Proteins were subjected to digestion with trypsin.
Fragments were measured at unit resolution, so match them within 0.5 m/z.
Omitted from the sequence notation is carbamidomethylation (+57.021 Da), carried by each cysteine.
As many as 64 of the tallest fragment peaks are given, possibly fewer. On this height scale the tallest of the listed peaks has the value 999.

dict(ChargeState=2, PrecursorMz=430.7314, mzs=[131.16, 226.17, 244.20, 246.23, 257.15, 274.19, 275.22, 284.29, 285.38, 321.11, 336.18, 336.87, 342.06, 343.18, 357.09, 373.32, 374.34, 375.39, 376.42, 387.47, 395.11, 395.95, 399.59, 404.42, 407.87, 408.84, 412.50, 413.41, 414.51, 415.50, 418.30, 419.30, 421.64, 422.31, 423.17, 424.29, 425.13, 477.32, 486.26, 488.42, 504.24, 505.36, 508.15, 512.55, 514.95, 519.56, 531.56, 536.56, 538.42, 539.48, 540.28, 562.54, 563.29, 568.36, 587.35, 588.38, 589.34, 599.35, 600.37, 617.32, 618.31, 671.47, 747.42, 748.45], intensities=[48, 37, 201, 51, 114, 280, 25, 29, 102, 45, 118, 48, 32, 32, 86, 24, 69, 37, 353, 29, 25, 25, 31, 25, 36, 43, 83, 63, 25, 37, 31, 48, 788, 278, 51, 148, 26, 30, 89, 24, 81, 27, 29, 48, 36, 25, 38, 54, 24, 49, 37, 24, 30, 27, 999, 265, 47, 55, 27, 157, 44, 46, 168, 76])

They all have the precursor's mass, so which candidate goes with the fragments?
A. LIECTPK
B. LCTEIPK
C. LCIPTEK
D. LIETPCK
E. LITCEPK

LCTEIPK, listed as B. Totals of matched b and y ions: 5 for A, 10 for B, 5 for C, 4 for D and 6 for E.

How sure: near certain, 99%
Assignments:
- 244.20: y2+
- 587.35: y5+
- 747.42: y6+
- 274.19: b2+
- 504.24: b4+
- 617.32: b5+
- 226.17: y2-H2O+
- 285.38: y5-H2O++
- 257.15: b2-NH3+
- 357.09: b3-H2O+
- 599.35: b5-H2O+
- 246.23: a2+
- 486.26: y4+ or b4-H2O+
- 421.64: p-H2O++
- 505.36: b4+ 13C
- 588.38: y5+ 13C
- 600.37: b5-H2O+ 13C
- 618.31: b5+ 13C
- 748.45: y6+ 13C